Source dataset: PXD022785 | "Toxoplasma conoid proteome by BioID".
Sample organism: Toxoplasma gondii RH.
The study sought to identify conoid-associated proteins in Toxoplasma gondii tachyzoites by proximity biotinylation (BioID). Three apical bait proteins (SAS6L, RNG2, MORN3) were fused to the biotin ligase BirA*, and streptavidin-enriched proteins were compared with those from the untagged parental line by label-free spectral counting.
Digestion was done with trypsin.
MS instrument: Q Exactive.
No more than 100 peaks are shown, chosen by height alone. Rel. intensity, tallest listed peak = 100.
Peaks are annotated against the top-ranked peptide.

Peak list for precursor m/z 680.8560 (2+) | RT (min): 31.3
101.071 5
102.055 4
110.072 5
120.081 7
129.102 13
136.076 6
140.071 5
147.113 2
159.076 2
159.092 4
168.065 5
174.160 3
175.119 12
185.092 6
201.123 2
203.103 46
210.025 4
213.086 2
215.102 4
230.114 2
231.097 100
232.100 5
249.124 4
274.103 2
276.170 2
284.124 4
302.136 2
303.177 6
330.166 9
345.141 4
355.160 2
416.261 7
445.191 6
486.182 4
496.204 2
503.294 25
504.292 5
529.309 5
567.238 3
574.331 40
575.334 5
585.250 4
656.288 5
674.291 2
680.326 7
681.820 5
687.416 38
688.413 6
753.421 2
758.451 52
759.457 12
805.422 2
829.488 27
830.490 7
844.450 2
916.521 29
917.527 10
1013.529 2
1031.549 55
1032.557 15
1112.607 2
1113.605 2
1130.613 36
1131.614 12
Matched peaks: 175.119 (y1), 303.177 (y2), 416.261 (y3), 503.294 (y4), 574.331 (y5), 687.416 (y6), 758.451 (y7), 829.488 (y8), 916.521 (y9), 1031.549 (y10), 1130.613 (y11), 231.097 (b2), 330.166 (b3), 445.191 (b4), 1013.529 (y10-H2O), 1112.607 (y11-H2O), 213.086 (b2-H2O), 585.250 (b6-H2O), 656.288 (b7-H2O), 203.103 (a2), 159.076 (int. SA), 201.123 (int. SL), 215.102 (int. VD), 230.114 (int. SAA), 274.103 (int. DSA), 284.124 (int. VDS-H2O), 302.136 (int. VDS), 345.141 (int. DSAA), 101.071 (Q immonium), 102.055 (E immonium), 232.100 (b2 isotope), 575.334 (y5 isotope), 759.457 (y7 isotope), 830.490 (y8 isotope), 917.527 (y9 isotope), 1032.557 (y10 isotope), 1113.605 (y11-H2O isotope), 1131.614 (y11 isotope)
Peptide call: TEVDSAALASLQR
Confidence in the match: 99%
Precursor mass error: -1.4 ppm; Cleavages seen: 11 of 12; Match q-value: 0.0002; From protein: Acetyl-coA carboxylase (BN1205_071180, V4YZX5); Location: 1268-1280; Residues the ladder does not order: T1-E2